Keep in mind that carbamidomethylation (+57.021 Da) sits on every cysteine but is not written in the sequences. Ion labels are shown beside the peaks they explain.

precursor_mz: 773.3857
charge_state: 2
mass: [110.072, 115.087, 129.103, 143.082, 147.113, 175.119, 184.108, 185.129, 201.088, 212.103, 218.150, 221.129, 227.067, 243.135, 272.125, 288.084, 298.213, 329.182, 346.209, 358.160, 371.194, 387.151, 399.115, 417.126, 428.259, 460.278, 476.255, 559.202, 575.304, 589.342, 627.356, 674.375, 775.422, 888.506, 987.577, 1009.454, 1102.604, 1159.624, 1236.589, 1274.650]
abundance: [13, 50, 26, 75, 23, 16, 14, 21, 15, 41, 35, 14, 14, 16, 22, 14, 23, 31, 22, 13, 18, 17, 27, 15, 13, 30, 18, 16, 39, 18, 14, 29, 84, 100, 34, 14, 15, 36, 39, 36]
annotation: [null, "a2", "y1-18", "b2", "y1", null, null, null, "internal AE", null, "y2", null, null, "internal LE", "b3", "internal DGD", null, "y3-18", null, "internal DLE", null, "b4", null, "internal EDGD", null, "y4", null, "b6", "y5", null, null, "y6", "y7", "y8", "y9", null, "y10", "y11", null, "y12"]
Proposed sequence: AAEDGDVLTVDLEAK (99%)
PTMs: none; Chemical formula: C65H108N16O27; Bonds covered: 12 of 14; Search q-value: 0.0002; Taxon: Streptomyces rimosus; Neutral mass: 1544.757 Da

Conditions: Source species: Streptomyces rimosus subsp. rimosus. Sample details: material: cells. The enzyme used for digestion was trypsin. Spectra were acquired on Q Exactive HF. Where isotope peaks gave a fragment's charge, it was converted to its singly charged m/z.